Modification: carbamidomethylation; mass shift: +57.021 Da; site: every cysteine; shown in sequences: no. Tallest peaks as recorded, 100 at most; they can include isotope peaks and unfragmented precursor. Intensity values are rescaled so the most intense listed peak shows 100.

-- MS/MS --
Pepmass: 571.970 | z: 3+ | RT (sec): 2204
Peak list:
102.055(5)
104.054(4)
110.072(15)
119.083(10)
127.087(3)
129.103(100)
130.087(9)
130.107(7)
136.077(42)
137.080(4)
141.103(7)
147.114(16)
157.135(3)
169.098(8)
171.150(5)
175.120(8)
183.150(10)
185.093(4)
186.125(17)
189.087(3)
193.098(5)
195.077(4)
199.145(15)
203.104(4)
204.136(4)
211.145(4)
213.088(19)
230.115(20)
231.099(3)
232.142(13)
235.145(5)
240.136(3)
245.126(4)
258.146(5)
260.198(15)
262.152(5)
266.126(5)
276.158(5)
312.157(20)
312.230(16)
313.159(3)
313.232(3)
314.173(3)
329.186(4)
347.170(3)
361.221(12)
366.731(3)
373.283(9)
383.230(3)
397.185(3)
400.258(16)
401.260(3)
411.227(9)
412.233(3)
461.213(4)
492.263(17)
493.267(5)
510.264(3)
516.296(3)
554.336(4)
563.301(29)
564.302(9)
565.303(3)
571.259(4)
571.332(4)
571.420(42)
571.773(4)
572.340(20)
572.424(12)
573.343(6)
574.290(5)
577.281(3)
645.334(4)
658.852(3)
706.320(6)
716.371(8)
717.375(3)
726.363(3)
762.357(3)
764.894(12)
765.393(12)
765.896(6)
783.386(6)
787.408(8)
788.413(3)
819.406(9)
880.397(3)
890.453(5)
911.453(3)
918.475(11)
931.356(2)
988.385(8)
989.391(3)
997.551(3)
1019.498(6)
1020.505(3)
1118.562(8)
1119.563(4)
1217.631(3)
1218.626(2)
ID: GKPDVVVEKDEEIEK
Estimated confidence: very strong, 99%
Mods: none
Molecular formula: C74H124N18O28
Monoisotopic mass: 1712.8832 Da
Share of listed intensity explained: 29%
Bond coverage: 10 of 14
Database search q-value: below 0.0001
Measured neutral mass: 1712.888 Da
Order taken from the database: G1-K2, D10-I13
Peaks accounted for: 102.055 is immonium E, 129.103 is y1-H2O, 130.087 is y1-NH3, 130.107 is y1-H2O 13C, 147.114 is y1, 169.098 is b2-NH3, 186.125 is b2, 240.136 is b5-H2O²⁺, 258.146 is y2-H2O, 276.158 is y2, 510.264 is y13³⁺, 658.852 is y11²⁺, 716.371 is y12²⁺, 762.357 is y6, 764.894 is y13²⁺, 765.393 is y13²⁺ 13C, 765.896 is y13²⁺ 13C2, 890.453 is y7, 1019.498 is y8, 1020.505 is y8 13C, 1118.562 is y9, 1119.563 is y9 13C, 1217.631 is y10, 1218.626 is y10 13C

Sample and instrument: The sample is from Candida albicans. The proteins had been digested by trypsin. The instrument in this experiment was LTQ Orbitrap Elite; ions were fragmented by HCD.